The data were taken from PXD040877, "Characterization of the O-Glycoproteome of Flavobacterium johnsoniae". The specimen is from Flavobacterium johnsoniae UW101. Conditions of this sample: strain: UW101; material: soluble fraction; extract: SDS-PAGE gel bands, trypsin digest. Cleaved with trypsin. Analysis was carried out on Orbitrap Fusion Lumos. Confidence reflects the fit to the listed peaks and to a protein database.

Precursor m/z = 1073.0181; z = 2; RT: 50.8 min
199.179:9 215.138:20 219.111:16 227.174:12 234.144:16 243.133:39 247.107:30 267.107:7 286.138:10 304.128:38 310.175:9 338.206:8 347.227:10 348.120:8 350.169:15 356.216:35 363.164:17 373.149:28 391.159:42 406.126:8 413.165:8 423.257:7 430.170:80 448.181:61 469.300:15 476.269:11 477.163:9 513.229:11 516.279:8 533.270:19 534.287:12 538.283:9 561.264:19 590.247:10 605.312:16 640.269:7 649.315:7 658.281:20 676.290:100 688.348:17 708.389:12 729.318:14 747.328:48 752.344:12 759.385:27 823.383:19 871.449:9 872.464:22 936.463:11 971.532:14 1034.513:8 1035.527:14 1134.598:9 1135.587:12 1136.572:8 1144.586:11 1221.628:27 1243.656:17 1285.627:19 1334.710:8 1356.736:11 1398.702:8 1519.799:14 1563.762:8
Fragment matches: [(234.144, "y2"), (347.227, "y3"), (476.269, "y4"), (605.312, "y5"), (752.344, "y6"), (823.383, "y7"), (936.463, "y8"), (1035.527, "y9"), (1285.627, "y11"), (1398.702, "y12"), (247.107, "b2"), (304.128, "b3"), (391.159, "b4"), (448.181, "b5"), (561.264, "b6"), (676.290, "b7"), (747.328, "b8"), (688.348, "y6-CH4SO"), (759.385, "y7-CH4SO"), (872.464, "y8-CH4SO"), (971.532, "y9-CH4SO"), (1134.598, "y10-CH4SO"), (1221.628, "y11-CH4SO"), (1334.710, "y12-CH4SO"), (373.149, "b4-H2O"), (430.170, "b5-H2O"), (658.281, "b7-H2O"), (729.318, "b8-H2O"), (219.111, "a2"), (363.164, "a4"), (533.270, "a6"), (215.138, "internal EI-CO"), (243.133, "internal EI"), (286.138, "internal GLD"), (348.120, "internal AM(+15.99)E"), (350.169, "internal SYV"), (406.126, "internal M(+15.99)EE"), (477.163, "internal AM(+15.99)EE")]
Matches: {"(+26.02)-YGGSGLDAISYVIAM(+15.99)EEISK": "good, 90%"}
PTMs: an acetaldehyde adduct on the N-terminus and oxidation on M15; Matched intensity: 76%; From protein: Cyclohex-1-ene-1-carbonyl-CoA dehydrogenase (Fjoh_0455, A5FMS2); Organism: Flavobacterium johnsoniae; Neutral mass: 2144.022 Da; Order not shown by the fragments: Y1-G2, S10-Y11, S19-K20